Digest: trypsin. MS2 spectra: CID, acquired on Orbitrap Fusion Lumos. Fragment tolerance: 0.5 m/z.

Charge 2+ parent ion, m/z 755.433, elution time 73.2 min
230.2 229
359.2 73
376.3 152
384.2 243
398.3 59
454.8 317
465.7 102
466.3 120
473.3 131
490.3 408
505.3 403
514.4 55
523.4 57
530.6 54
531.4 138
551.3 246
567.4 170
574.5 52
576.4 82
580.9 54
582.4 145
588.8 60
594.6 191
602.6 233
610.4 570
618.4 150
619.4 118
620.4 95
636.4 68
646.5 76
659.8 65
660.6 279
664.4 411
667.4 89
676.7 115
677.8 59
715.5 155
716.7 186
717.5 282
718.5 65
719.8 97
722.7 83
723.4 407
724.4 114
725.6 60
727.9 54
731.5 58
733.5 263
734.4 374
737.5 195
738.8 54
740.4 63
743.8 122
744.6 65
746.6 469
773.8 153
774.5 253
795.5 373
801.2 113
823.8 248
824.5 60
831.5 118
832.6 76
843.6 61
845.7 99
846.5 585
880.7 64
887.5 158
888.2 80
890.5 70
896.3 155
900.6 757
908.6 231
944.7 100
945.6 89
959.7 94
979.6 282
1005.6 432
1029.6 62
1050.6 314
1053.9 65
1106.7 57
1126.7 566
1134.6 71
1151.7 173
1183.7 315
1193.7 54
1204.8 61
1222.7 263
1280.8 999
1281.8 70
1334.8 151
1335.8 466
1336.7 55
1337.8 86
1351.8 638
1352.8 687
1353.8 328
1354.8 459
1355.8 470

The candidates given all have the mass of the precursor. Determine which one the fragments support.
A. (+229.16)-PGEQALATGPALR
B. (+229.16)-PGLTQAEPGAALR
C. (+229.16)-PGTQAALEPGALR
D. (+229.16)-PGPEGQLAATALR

(+229.16)-PGPEGQLAATALR, labeled D. Matched b and y ions stand at 8 for A, 7 for B, 7 for C and 19 for D.

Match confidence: confident, 99%
Labelled peaks: {"900.6": "y9", "610.4": "b4", "1126.7": "y11", "746.6": "precursor-18^2+", "1335.8": "b12", "795.5": "b6", "1183.7": "y12", "1050.6": "b9", "979.6": "b8", "1222.7": "b11", "384.2": "b2", "908.6": "b7", "1151.7": "b10", "715.5": "y7", "582.4": "a4", "531.4": "y5", "667.4": "b5", "359.2": "y3", "1134.6": "b10-17", "890.5": "b7-18", "1029.6": "y10", "843.6": "y8", "1204.8": "b11-18", "1336.7": "b12 isotope", "514.4": "y5-17"}